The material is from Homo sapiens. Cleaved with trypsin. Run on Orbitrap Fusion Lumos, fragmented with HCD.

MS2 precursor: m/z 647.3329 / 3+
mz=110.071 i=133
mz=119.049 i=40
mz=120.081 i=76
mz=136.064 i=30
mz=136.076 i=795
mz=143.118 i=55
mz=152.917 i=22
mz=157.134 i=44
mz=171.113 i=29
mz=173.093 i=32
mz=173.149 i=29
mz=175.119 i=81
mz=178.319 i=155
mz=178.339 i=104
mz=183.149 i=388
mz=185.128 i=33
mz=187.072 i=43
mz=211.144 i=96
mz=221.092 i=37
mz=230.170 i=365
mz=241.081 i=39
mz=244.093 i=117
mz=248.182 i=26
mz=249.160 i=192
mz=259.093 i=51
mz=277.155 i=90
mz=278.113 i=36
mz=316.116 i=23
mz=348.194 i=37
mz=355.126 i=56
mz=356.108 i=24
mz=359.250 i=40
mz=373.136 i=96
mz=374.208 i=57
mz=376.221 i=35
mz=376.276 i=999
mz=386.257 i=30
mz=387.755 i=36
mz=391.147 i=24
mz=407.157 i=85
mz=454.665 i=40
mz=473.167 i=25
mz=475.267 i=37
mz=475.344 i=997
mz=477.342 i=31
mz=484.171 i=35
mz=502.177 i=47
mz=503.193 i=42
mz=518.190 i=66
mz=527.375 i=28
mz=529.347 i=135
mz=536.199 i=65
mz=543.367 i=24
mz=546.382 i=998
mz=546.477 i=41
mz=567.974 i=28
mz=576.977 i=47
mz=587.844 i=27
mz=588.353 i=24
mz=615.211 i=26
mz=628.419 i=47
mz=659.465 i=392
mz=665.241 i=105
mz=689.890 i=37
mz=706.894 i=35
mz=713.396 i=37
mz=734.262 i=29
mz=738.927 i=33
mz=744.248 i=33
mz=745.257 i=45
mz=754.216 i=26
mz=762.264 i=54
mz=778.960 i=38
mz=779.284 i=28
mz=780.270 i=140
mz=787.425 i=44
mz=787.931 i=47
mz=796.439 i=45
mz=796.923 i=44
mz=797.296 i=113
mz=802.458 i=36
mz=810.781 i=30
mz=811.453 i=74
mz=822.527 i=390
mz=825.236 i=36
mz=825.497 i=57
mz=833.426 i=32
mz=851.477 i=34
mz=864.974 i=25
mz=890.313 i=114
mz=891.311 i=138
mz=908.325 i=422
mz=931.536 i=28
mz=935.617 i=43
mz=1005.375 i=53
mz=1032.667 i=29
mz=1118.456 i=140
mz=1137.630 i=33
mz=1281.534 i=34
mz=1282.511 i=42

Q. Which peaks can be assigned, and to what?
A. immonium Y = 136.076; AV-CO internal = 143.118; LA-CO internal = 157.134; AV internal = 171.113; PI-CO internal = 183.149; LA internal = 185.128; GE internal = 187.072; PI internal = 211.144; b2 = 221.092; tag ion = 230.170; EE-H2O internal = 241.081; DQ internal = 244.093; IY-CO internal = 249.160; EE internal = 259.093; IY internal = 277.155; b3 = 278.113; GEE internal = 316.116; YLA internal = 348.194; EDQ-H2O internal = 355.126; y1-NH3 = 359.250; EDQ internal = 373.136; PIY internal = 374.208; y1 = 376.276; b4 = 407.157; y2 = 475.344; EEDQ internal = 502.177; b5-H2O = 518.190; b5 = 536.199; y3 = 546.382; y4 = 659.465; b6 = 665.241; b7-H2O = 762.264; b7 = 780.270; y5 = 822.527; b8-H2O = 890.313; b8-NH3 = 891.311; b8 = 908.325; y6 = 935.617; b9 = 1005.375; y7 = 1032.667; b10 = 1118.456; b11 = 1281.534

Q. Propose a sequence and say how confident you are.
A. YGGEEEDQPIYLAVK(tmt)
Probability: 99%
Runners-up: none in contention